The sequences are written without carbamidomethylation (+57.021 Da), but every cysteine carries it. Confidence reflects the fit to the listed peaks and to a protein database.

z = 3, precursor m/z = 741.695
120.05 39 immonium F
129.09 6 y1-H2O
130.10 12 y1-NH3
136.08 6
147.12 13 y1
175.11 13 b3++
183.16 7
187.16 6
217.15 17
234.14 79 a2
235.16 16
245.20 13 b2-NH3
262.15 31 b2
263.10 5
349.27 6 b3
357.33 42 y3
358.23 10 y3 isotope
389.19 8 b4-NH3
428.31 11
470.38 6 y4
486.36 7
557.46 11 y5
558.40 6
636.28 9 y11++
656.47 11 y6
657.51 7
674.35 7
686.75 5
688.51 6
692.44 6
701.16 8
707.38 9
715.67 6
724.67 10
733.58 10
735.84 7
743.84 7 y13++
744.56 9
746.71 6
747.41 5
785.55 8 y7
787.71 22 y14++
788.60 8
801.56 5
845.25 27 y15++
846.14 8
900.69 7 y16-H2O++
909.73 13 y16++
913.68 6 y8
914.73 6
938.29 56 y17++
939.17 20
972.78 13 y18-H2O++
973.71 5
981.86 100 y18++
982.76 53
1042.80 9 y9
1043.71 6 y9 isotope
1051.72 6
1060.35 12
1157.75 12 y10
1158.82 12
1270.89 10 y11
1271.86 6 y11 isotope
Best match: NFSGEDSSEIDEKEVSLPIK (confidence 0.99)
PTMs: none
Chemical formula: C95H151N23O38
Calculated mass: 2222.0590 Da
Matched intensity: 66%
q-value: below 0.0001
Protein match: MIC2-associated protein M2AP (TGME49_214940, S8GDJ1)

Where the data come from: The sample is from Toxoplasma gondii. The enzyme used for digestion was trypsin. Instrument = Orbitrap Eclipse. Fragments were measured at unit resolution, so match them within 0.5 m/z.